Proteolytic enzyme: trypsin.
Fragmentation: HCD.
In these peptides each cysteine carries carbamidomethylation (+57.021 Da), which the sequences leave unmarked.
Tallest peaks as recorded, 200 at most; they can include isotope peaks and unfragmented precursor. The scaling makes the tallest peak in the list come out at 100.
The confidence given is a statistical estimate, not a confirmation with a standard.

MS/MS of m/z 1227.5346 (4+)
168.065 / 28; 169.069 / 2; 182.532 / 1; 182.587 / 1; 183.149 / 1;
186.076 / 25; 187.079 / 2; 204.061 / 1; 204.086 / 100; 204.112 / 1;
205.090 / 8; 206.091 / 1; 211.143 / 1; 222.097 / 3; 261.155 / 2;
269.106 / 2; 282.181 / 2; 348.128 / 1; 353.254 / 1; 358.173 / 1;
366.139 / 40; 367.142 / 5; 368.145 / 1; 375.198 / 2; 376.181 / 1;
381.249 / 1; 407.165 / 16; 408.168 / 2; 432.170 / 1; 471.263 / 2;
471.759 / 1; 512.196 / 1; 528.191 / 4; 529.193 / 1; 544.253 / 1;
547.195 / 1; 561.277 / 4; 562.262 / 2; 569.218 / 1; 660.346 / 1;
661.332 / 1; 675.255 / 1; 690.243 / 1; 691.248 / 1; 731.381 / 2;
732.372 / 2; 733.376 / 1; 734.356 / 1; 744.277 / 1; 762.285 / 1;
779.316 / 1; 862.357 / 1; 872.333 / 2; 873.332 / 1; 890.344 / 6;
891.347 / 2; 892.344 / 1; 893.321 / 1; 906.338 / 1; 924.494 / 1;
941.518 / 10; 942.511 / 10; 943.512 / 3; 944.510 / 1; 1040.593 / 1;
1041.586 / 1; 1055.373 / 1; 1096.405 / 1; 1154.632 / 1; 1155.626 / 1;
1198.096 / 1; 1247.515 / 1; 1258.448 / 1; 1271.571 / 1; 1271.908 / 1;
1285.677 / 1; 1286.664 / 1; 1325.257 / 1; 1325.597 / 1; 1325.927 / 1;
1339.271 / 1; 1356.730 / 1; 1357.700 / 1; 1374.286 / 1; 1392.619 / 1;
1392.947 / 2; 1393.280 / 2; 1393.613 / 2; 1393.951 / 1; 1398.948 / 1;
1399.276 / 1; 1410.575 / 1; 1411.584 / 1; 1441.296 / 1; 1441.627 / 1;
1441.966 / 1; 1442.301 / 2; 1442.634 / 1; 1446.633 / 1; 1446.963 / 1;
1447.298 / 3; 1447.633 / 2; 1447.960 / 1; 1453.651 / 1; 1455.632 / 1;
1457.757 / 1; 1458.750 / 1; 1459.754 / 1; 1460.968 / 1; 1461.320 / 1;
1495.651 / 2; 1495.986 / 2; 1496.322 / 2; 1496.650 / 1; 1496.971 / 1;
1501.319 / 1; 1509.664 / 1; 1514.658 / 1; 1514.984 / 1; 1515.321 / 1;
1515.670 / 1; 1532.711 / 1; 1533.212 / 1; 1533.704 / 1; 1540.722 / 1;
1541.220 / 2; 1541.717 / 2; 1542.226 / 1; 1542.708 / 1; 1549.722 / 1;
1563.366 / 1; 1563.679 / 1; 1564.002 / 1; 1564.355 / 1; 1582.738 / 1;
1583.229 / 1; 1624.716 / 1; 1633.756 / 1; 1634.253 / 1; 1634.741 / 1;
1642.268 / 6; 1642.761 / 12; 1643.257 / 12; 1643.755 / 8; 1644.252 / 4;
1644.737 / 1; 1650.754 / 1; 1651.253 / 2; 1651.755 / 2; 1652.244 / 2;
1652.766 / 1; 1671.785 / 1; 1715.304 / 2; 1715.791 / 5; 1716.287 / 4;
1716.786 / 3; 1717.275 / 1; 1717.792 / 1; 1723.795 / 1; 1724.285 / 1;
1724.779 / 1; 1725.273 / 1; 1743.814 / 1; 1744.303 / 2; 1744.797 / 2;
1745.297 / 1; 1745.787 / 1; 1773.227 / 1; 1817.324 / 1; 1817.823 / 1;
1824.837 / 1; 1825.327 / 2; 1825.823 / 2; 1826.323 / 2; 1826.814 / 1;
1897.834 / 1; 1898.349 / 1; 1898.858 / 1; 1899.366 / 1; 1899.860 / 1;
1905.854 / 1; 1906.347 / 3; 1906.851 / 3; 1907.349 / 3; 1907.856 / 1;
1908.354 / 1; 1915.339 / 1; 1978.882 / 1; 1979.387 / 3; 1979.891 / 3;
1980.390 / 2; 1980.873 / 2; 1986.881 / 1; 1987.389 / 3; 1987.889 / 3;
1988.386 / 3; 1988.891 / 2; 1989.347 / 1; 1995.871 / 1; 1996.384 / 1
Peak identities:
- 261.155: y3 +GGK
- 375.198: y4 +N
- 561.277: y5 +W
- 660.346: y6 +V
- 731.381: y7 +A
- 941.518: y9 +PI
- 471.263: y9++
- 1154.632: y11 +NV
- 1285.677: y12 +M
- 269.106: b2 +MH
- 432.170: b3 +Y
- 675.255: b5 +DQ
- 890.344: b7 +SQ
- 872.333: b7-H2O
- 168.065: HexNAc-2H2O oxonium
- 186.076: HexNAc-H2O oxonium
- 204.086: HexNAc oxonium
- 366.139: HexHexNAc oxonium
- 528.191: Hex2HexNAc oxonium
- 1540.722: Y0++
- 1642.268: Y1++
- 1905.854: Y4++
- 183.149: int PI-CO
- 211.143: int PI
- 282.181: int PIA
- 358.173: int PPY
- 381.249: int VPIA
- 169.069: HexNAc-2H2O oxonium isotope
- 187.079: HexNAc-H2O oxonium isotope
- 205.090: HexNAc oxonium isotope
- 206.091: HexNAc oxonium 2nd isotope
- 367.142: HexHexNAc oxonium isotope
- 368.145: HexHexNAc oxonium 2nd isotope
- 529.193: Hex2HexNAc oxonium isotope
- 873.332: b7-H2O isotope
- 891.347: b7 isotope
- 892.344: b7 2nd isotope
- 1155.626: y11 isotope
- 1541.220: Y0++ isotope
- 1541.717: Y0++ 2nd isotope
- 1542.226: Y0++ 3rd isotope
- 1642.761: Y1++ isotope
- 1643.257: Y1++ 2nd isotope
- 1643.755: Y1++ 3rd isotope
- 1906.347: Y4++ isotope
- 1906.851: Y4++ 2nd isotope
- 1907.349: Y4++ 3rd isotope
Call: MHYDQSQPPYYNVTAMNVPIAVWNGGK with an N-glycan of about 1826 Da, composition not settled, taking the precursor as the M+1 isotope peak
P(correct): 90%
Lower-ranked matches: none
Neutral mass: 4906.109 Da